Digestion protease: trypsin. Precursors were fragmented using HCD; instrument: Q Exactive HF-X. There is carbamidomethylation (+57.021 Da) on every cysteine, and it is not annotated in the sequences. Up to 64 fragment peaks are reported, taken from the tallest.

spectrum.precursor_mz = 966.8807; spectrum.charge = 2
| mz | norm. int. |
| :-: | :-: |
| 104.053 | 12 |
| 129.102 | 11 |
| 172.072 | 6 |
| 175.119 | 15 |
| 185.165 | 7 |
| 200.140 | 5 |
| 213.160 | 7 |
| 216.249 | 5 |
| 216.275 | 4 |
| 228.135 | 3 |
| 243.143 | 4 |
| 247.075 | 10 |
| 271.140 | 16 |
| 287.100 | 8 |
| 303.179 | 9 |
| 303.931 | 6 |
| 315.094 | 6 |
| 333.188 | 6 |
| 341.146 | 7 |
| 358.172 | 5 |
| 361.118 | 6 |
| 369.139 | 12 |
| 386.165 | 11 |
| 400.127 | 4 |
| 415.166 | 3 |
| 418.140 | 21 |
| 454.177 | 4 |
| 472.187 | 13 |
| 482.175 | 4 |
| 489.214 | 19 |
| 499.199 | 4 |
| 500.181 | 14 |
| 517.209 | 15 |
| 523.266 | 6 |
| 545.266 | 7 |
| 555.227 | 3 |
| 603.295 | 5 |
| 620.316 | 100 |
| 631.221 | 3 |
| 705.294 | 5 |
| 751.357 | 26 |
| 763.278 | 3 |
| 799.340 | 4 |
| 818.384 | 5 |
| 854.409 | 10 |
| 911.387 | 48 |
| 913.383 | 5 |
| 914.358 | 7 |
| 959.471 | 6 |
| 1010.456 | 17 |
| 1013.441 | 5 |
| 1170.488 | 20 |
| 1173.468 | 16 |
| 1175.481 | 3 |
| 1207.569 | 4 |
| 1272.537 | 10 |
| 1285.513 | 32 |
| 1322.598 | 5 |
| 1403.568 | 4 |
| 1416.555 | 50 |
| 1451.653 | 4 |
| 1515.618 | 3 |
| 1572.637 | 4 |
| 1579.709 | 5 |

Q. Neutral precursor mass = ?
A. 1931.747 Da, i.e. (m/z − 1.00728) × 2.

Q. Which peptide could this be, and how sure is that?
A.
#1 MDNGVMDCVCMPGYQR: almost certain

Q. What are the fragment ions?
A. 175.119 is y_1, 303.179 is y_2, 523.266 is y_4, 620.316 is y_5, 751.357 is y_6, 911.387 is y_7, 1010.456 is y_8, 1170.488 is y_9, 1285.513 is y_10, 1416.555 is y_11, 1515.618 is y_12, 1572.637 is y_13, 247.075 is b_2, 361.118 is b_3, 418.140 is b_4, 517.209 is b_5, 763.278 is b_7, 603.295 is y_5-NH3, 400.127 is b_4-H2O, 499.199 is b_5-H2O, 500.181 is b_5-NH3, 631.221 is b_6-NH3, 489.214 is a_5, 172.072 is int NG, 271.140 is int NGV, 287.100 is int DNG, 386.165 is int DNGV, 104.053 is imm. M
Probably mixed in: VLESTMVCVDNSEYMR [z=2] - 213.160 is b_2, 799.340 is y_6, 1013.441 is y_8, 1173.468 is y_9, 1272.537 is y_10, 1403.568 is y_11